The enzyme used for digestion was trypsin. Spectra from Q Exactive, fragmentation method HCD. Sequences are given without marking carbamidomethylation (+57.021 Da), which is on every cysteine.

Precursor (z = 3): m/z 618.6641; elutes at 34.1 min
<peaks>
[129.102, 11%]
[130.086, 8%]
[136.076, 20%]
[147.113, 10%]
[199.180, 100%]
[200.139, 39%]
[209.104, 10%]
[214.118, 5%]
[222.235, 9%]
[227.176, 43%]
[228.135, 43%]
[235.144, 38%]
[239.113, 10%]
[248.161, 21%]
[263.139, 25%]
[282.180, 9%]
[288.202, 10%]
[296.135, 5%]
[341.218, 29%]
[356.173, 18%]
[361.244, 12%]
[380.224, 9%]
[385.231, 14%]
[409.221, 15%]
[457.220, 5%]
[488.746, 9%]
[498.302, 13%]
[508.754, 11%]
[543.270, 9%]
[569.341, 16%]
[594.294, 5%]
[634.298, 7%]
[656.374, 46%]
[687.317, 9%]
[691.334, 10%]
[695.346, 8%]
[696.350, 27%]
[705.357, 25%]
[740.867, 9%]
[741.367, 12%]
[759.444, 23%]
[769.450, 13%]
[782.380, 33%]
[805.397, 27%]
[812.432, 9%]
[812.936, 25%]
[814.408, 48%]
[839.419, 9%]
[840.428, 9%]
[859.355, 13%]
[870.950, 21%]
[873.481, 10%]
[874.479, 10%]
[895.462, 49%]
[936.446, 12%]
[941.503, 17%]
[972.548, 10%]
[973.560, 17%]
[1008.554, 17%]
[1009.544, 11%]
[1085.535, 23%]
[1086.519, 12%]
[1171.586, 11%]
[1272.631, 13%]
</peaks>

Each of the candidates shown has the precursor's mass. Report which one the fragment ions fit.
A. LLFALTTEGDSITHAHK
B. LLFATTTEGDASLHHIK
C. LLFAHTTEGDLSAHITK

LLFAHTTEGDLSAHITK, listed as C. The matched b and y ions number 6 for A, 6 for B and 18 for C.

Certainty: very high
Ions assigned:
147.113,y(1)
248.161,y(2)
361.244,y(3)
498.302,y(4)
569.341,y(5)
656.374,y(6)
769.450,y(7)
385.231,y(7)(2+)
941.503,y(9)
1171.586,y(11)
1272.631,y(12)
705.357,y(13)(2+)
740.867,y(14)(2+)
814.408,y(15)(2+)
870.950,y(16)(2+)
227.176,b(2)
1085.535,b(10)
543.270,b(10)(2+)
129.102,y(1)-18
130.086,y(1)-17
696.350,y(13)-18(2+)
805.397,y(15)-18(2+)
895.462,b(8)-18
199.180,a(2)
209.104,AH internal
239.113,HT internal
296.135,SAH internal
356.173,FAH internal
409.221,LSAH internal
457.220,FAHT internal
741.367,y(14)(2+) M+1